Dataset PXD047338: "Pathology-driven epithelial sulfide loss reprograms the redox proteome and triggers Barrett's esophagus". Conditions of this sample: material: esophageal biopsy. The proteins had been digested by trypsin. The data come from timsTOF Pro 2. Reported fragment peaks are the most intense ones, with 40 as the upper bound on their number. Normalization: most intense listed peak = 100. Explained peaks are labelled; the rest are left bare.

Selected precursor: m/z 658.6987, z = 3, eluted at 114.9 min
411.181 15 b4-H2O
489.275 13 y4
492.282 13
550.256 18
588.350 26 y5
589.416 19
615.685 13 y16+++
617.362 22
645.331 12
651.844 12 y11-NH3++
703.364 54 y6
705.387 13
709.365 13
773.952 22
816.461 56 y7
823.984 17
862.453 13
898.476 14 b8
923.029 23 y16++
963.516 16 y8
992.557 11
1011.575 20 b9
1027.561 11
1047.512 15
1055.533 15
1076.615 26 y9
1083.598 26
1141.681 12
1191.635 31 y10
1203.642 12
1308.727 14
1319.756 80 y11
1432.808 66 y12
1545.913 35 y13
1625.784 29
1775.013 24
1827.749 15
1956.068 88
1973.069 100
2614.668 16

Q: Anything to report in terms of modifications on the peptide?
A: No, none.

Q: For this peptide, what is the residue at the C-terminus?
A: Arginine, symbol R.

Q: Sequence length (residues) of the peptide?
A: 17 residues in total.

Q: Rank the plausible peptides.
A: EAEVLLKDLFLDVDKAR - confident, 99%